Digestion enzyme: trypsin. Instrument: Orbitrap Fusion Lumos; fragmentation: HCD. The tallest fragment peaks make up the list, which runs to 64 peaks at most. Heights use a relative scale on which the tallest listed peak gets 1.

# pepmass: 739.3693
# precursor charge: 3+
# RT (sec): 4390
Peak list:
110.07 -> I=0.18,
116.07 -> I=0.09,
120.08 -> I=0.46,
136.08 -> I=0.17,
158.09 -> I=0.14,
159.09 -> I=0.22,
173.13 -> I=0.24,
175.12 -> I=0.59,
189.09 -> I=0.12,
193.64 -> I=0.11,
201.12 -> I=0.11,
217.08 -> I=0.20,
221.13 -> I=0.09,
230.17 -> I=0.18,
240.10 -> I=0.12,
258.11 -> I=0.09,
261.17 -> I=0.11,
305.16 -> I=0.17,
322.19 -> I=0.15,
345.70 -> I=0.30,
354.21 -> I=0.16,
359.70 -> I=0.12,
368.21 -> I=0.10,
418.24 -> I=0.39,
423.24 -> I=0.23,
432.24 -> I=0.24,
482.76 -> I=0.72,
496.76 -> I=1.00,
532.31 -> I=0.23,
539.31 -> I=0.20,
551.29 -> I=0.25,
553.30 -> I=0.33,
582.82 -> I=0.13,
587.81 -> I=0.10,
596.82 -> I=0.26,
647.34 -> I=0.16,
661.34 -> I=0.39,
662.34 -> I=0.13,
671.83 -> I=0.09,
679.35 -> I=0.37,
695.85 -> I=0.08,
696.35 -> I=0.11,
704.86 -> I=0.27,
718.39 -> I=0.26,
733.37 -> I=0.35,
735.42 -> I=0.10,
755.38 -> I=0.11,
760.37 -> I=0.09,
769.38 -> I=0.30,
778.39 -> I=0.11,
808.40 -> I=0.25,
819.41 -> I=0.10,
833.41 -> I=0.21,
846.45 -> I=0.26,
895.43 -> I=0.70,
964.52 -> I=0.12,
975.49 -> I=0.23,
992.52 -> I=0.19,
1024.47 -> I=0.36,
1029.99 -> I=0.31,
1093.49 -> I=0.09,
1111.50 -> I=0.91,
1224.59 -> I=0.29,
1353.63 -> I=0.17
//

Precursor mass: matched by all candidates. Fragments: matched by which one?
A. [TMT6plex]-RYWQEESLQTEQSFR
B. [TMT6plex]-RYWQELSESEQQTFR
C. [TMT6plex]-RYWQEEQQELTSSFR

Answer: B, [TMT6plex]-RYWQELSESEQQTFR.

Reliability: 0.99
Peak annotations:
imm F	120.08
imm Y	136.08
y1-NH3	158.09
imm W	159.09
internal-LS-CO	173.13
y1	175.12
internal-SE-CO	189.09
b1^2	193.64
internal-LS	201.12
internal-SE	217.08
cleaved tag	230.17
internal-QE-H2O	240.10
internal-QE	258.11
y2-NH3	305.16
y2	322.19
b3-NH3^2	359.70
b3^2	368.21
y3	423.24
b4^2	432.24
b5^2	496.76
b2-NH3	532.31
y4	551.29
b6^2	553.30
b7-H2O^2	587.81
b7^2	596.82
b8^2	661.34
y5	679.35
b9-H2O^2	695.85
b9-NH3^2	696.35
b9^2	704.86
b3-NH3	718.39
precursor-H2O^3	733.37
b3	735.42
b10-H2O^2	760.37
b10^2	769.38
y6	808.40
b11^2	833.41
b4-NH3	846.45
y7	895.43
a5	964.52
b5-NH3	975.49
b5	992.52
y8	1024.47
y9-H2O	1093.49
y9	1111.50
y10	1224.59
y11	1353.63